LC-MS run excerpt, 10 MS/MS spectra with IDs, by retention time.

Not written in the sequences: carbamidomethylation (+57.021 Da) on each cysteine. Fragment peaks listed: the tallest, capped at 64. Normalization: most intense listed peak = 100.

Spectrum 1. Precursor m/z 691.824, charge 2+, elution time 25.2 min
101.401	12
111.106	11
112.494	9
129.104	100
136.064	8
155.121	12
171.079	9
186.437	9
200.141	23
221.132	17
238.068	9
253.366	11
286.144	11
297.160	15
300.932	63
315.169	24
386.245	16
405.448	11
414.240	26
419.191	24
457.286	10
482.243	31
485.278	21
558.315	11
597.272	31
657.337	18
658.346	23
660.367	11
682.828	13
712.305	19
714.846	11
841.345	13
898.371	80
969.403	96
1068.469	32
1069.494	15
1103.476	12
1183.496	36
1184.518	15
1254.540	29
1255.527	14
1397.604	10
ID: KADVAGEDDYSGR
Confidence in the match: 0.99
Runners-up: n/a
Formula: C56H87N17O24; Cleavages seen: 9 of 12
Assignments: 200.141 b2; 286.144 internal ADV; 297.160 b3-H2O; 315.169 b3; 386.245 a4; 414.240 b4; 457.286 a5; 482.243 y4; 485.278 b5; 597.272 y5; 712.305 y6; 841.345 y7; 898.371 y8; 969.403 y9; 1068.469 y10; 1183.496 y11; 1254.540 y12

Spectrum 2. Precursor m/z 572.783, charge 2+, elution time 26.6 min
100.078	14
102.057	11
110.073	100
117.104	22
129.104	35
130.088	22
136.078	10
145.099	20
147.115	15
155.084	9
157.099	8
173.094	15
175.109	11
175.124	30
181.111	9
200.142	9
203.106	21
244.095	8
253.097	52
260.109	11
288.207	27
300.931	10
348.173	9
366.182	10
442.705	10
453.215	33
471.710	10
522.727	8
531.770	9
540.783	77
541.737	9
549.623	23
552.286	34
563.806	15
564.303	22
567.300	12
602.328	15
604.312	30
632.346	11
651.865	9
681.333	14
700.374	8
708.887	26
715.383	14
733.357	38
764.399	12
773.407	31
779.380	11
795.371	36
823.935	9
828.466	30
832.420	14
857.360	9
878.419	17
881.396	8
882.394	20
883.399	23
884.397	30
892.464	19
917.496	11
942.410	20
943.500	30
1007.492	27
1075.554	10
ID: HDLM(+15.99)SQEIR
Confidence in the match: 0.99
Runners-up: n/a
Formula: C46H77N15O17S; Cleavages seen: 6 of 8
Assignments: 102.057 Imm-E; 110.073 Imm-H; 175.124 y1; 253.097 b2; 288.207 y2; 348.173 b3-H2O; 366.182 b3; 540.783 p-CH4SO++; 632.346 y5; 715.383 y6-CH4SO; 779.380 y6; 828.466 y7-CH4SO; 857.360 b7; 892.464 y7; 943.500 y8-CH4SO; 1007.492 y8

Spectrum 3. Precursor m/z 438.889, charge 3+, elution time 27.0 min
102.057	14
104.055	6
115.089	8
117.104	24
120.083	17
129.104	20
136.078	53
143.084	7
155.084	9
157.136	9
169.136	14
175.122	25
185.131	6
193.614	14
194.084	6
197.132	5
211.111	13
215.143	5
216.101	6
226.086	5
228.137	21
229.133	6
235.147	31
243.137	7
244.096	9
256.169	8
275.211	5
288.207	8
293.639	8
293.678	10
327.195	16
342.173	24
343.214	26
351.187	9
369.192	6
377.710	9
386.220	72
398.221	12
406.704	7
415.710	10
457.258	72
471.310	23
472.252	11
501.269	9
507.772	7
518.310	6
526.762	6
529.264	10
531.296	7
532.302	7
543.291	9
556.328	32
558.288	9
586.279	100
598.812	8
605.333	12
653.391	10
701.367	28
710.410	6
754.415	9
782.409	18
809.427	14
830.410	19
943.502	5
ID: YVNEGFSGGEKK
Confidence in the match: 0.90
Runners-up: n/a
Formula: C58H87N15O20; Cleavages seen: 4 of 11
Assignments: 120.083 Imm-F; 136.078 Imm-Y; 235.147 a2; 275.211 y2; 501.269 y5-NH3; 526.762 y10++; 605.333 y6; 809.427 y8

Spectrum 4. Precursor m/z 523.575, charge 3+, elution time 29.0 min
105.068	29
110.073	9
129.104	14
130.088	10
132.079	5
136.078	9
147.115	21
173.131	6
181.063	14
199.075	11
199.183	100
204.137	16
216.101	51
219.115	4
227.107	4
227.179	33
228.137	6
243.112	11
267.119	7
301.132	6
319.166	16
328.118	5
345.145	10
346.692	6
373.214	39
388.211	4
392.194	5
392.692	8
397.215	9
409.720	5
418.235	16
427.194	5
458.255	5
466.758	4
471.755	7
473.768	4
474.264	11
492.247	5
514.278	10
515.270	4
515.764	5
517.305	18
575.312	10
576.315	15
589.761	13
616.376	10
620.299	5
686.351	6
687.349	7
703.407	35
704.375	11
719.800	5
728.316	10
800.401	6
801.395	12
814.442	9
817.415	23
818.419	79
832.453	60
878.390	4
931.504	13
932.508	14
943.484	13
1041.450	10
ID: INYHYEESEQEK
Confidence in the match: 0.90
Runners-up: n/a
Formula: C68H97N17O26; Cleavages seen: 7 of 11
Assignments: 110.073 Imm-H; 129.104 y1-H2O; 130.088 y1-NH3; 136.078 Imm-Y; 147.115 y1; 228.137 b2; 589.761 y9++; 620.299 y5; 719.800 y11-NH3++; 728.316 y11++; 878.390 y7; 1041.450 y8
Apparently also in the isolation window: LLNQTTPEK (2+, m/z 522.30): 227.179 b2; 373.214 y3; 474.264 y4; 575.312 y5; 817.415 y7

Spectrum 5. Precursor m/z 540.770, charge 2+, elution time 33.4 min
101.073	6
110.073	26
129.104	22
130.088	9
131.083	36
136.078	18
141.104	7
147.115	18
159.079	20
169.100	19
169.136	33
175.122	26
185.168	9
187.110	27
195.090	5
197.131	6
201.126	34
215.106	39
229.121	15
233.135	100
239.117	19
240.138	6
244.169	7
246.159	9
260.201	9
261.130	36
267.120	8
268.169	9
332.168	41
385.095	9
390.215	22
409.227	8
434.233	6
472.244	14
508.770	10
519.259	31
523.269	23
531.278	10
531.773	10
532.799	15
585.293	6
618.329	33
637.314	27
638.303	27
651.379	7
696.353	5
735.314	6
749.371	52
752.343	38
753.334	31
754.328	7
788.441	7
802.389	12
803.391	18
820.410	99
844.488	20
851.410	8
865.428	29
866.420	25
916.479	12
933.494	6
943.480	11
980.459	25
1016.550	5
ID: M(+15.99)IAMVEGSAR
Confidence in the match: 0.99
Runners-up: n/a
Formula: C43H77N13O15S2; Cleavages seen: 8 of 9
Assignments: 175.122 y1; 197.131 b2-CH4SO; 233.135 a2; 246.159 y2; 261.130 b2; 268.169 b3-CH4SO; 332.168 b3; 390.215 y4; 508.770 p-CH4SO++; 519.259 y5; 618.329 y6; 749.371 y7; 820.410 y8; 933.494 y9

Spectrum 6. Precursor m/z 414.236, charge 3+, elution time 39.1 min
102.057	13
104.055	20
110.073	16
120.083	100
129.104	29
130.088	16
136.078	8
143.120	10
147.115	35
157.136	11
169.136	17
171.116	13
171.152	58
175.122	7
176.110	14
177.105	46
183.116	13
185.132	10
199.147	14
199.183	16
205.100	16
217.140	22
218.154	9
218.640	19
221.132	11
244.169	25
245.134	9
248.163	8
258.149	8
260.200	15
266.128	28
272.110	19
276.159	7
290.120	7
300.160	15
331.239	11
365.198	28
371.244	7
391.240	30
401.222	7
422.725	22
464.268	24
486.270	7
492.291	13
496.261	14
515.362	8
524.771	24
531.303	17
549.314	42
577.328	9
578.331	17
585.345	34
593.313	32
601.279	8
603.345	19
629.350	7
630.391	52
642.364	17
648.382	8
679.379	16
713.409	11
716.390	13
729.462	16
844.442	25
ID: GAHVVEVGTMIK
Confidence in the match: 0.99
Runners-up: n/a
Formula: C54H93N15O16S; Cleavages seen: 9 of 11
Assignments: 102.057 Imm-E; 104.055 Imm-M; 110.073 Imm-H; 129.104 y1-H2O; 130.088 y1-NH3; 147.115 y1; 258.149 internal VGT; 260.200 y2; 266.128 b3; 272.110 internal GTM-H2O; 290.120 internal GTM; 365.198 b4; 391.240 y3; 464.268 b5; 492.291 y4; 531.303 y5-H2O; 549.314 y5; 593.313 b6; 648.382 y6
Apparently also in the isolation window: VVDALIAK (2+, m/z 414.77): 199.147 b2; 218.154 y2; 331.239 y3; 515.362 y5; 630.391 y6; 729.462 y7

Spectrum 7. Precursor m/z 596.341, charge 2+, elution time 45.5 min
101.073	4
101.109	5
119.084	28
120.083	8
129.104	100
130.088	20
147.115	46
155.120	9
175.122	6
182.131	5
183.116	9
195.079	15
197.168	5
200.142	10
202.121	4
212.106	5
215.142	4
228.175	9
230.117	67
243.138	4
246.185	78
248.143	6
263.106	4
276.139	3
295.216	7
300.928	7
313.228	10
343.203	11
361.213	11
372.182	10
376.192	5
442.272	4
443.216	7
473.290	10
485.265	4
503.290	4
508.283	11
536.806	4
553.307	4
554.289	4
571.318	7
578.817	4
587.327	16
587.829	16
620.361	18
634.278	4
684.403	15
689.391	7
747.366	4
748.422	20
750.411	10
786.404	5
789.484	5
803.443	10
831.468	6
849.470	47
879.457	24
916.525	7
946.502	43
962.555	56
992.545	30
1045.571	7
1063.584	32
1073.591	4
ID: KAIEEIFDVK
Confidence in the match: 0.99
Runners-up: n/a
Formula: C55H90N12O17; Cleavages seen: 9 of 9
Assignments: 101.109 a1; 120.083 Imm-F; 129.104 y1-H2O; 130.088 y1-NH3; 147.115 y1; 182.131 b2-H2O; 183.116 b2-NH3; 200.142 b2; 215.142 internal IE-CO; 228.175 y2-H2O; 243.138 internal IE; 246.185 y2; 263.106 internal FD; 295.216 b3-H2O; 313.228 b3; 343.203 y3-H2O; 361.213 y3; 372.182 internal IEE; 376.192 internal IFD; 442.272 b4; 485.265 internal IEEI; 508.283 y4; 553.307 b5-H2O; 554.289 b5-NH3; 571.318 b5; 587.829 p-NH3++; 684.403 b6; 750.411 y6; 831.468 b7; 879.457 y7; 946.502 b8; 992.545 y8; 1045.571 b9; 1063.584 y9

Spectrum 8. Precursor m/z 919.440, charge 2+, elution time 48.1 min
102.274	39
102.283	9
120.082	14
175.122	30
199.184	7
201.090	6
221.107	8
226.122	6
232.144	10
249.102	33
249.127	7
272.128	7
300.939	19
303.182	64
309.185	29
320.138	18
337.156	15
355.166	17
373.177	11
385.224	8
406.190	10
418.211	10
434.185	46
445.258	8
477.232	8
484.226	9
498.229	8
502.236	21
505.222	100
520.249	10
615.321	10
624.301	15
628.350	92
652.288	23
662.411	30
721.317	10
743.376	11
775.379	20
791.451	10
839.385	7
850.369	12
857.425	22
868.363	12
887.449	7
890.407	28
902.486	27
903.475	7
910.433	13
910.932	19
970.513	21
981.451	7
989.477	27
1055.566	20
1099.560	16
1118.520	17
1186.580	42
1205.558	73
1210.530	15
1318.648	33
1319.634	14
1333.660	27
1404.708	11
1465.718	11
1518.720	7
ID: EAATFISEVDSNEGGVGR
Confidence in the match: 0.90
Runners-up: n/a
Formula: C76H120N22O31; Cleavages seen: 12 of 17
Assignments: 120.082 Imm-F; 175.122 y1; 201.090 b2; 232.144 y2; 272.128 b3; 355.166 b4-H2O; 373.177 b4; 445.258 y5; 502.236 b5-H2O; 520.249 b5; 615.321 b6-H2O; 775.379 y8; 890.407 y9; 910.433 p-H2O++; 910.932 p-NH3++; 989.477 y10; 1118.520 y11; 1205.558 y12; 1318.648 y13; 1465.718 y14

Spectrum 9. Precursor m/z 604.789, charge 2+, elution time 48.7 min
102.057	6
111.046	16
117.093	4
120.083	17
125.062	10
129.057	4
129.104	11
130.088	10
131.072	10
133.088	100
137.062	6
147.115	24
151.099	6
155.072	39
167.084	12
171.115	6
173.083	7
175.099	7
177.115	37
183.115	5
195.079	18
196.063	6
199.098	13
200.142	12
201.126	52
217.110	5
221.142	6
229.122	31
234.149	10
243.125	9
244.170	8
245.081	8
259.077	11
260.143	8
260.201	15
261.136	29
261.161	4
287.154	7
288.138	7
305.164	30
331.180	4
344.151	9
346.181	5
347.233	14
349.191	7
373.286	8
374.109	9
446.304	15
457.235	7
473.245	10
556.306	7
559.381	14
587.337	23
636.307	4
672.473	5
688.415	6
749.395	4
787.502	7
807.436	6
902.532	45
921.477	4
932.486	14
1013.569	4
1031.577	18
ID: EM(+15.99)DEEWLLK
Confidence in the match: 0.90
Runners-up: n/a
Formula: C53H81N11O19S; Cleavages seen: 5 of 8
Assignments: 102.057 a1; 129.104 y1-H2O; 130.088 y1-NH3; 147.115 y1; 259.077 b2-H2O; 260.201 y2; 373.286 y3; 374.109 b3-H2O; 688.415 y5; 932.486 y7

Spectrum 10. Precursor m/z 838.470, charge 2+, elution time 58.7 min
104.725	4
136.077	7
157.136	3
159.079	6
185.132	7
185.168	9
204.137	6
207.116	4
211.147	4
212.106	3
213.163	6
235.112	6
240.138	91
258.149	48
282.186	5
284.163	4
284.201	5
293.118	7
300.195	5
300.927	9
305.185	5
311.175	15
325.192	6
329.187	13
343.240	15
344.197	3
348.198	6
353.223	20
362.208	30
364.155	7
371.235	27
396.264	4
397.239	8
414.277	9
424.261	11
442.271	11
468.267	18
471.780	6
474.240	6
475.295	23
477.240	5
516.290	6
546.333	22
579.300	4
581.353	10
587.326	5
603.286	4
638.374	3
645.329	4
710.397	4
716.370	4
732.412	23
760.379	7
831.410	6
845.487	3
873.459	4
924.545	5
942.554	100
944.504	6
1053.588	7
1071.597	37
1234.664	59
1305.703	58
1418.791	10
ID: ASVIAYEPIWAIGTGK
Confidence in the match: 0.99
Runners-up: n/a
Formula: C79H122N18O22; Cleavages seen: 12 of 15
Assignments: 136.077 Imm-Y; 157.136 internal IA-CO; 159.079 b2; 185.132 internal IA; 185.168 internal VI-CO; 204.137 y2; 207.116 internal AY-CO; 211.147 internal PI; 213.163 internal VI; 235.112 internal AY; 240.138 b3-H2O; 258.149 b3; 282.186 internal SVI-H2O; 284.201 internal VIA; 293.118 internal YE; 300.195 internal SVI; 305.185 y3; 329.187 internal IGTG; 343.240 a4; 344.197 y4-H2O; 348.198 internal IAY; 353.223 b4-H2O; 362.208 y4; 364.155 internal AYE; 371.235 b4; 414.277 a5; 424.261 b5-H2O; 442.271 b5; 468.267 internal PIWA; 471.780 y9++; 475.295 y5; 477.240 internal IAYE; 546.333 y6; 581.353 internal PIWAI; 587.326 b6-H2O; 638.374 internal PIWAIG; 716.370 b7-H2O; 732.412 y7; 924.545 y9-H2O; 942.554 y9; 1053.588 y10-H2O; 1071.597 y10; 1234.664 y11; 1305.703 y12; 1418.791 y13

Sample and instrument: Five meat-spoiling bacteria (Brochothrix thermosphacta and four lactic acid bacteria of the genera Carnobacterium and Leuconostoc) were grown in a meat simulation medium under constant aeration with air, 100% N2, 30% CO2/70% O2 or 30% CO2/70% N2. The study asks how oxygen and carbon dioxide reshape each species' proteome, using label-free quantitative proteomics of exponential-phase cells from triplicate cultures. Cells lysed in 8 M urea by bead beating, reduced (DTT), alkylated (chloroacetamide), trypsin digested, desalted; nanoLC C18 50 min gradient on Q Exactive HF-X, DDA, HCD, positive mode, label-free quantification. Peptides were generated by digestion with trypsin. Instrument: Q Exactive HF-X, HCD.